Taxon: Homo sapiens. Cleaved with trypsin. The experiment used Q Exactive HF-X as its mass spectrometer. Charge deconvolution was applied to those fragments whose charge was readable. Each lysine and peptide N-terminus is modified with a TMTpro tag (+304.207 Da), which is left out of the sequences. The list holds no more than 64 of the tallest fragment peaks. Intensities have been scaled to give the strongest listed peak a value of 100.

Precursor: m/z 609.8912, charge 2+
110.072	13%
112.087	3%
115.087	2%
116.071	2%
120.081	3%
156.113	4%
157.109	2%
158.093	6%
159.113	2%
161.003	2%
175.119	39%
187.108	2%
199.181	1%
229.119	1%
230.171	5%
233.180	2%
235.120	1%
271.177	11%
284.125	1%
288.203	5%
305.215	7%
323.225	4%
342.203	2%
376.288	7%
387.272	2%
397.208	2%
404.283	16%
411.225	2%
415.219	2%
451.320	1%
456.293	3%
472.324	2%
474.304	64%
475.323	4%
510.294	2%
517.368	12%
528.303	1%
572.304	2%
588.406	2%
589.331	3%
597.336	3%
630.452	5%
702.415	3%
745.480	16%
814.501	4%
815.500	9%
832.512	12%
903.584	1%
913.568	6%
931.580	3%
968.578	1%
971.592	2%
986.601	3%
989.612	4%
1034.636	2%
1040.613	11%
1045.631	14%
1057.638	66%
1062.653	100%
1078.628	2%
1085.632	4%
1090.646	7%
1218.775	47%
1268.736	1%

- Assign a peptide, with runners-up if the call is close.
  - VLIDSVLR, 99%

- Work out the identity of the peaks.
  112.087: R-NH3 immonium, 157.109: y1-H2O, 158.093: y1-NH3, 175.119: y1, 271.177: y2-NH3, 288.203: y2, 305.215: whole tag, 342.203: internal LID, 376.288: a1, 387.272: y3, 404.283: b1, 415.219: internal IDSV, 456.293: y4-H2O, 474.304: y4, 517.368: b2, 572.304: y5-NH3, 589.331: y5, 630.452: b3, 702.415: y6, 745.480: b4, 814.501: b5-H2O, 815.500: y7, 832.512: b5, 903.584: a6, 913.568: b6-H2O, 931.580: b6, 1218.775: parent

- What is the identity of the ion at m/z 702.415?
  Assignment for m/z 702.415: y6, i.e. the last 6 residues (IDSVLR), charge 1+.

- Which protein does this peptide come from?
  ATP-dependent RNA helicase DHX29 (DHX29, Q7Z478), residues 1334 to 1341.

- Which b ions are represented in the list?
  b1, b2, b3, b4, b5 and b6.